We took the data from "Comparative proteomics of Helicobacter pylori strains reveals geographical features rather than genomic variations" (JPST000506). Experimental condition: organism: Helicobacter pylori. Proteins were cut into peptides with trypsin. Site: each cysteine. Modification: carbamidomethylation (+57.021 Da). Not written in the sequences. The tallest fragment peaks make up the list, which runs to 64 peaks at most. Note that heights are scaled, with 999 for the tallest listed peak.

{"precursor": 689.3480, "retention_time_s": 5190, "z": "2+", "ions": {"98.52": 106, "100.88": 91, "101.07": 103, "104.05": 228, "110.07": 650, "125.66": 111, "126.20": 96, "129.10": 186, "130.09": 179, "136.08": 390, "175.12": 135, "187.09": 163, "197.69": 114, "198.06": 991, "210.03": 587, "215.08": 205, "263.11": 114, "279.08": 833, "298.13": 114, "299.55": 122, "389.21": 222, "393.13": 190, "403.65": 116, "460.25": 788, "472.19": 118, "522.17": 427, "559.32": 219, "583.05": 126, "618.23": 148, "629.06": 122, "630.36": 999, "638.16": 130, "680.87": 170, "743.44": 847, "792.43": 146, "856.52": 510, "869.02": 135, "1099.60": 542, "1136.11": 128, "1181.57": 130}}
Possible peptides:
#1 M(ox)MNEIIAVANQK (50%)
#2 MM(ox)NEIIAVANQK (45%)
Neutral mass: 1376.681 Da
Peak identities, assuming the first:
630.36 y6
743.44 y7
279.08 b2
460.25 y4
1099.60 y10
856.52 y8
522.17 b4
104.05 imm M
389.21 y3
559.32 y5
215.08 b2-CH4SO
393.13 b3
129.10 y1-H2O
130.09 y1-NH3
618.23 b5-NH3
101.07 imm Q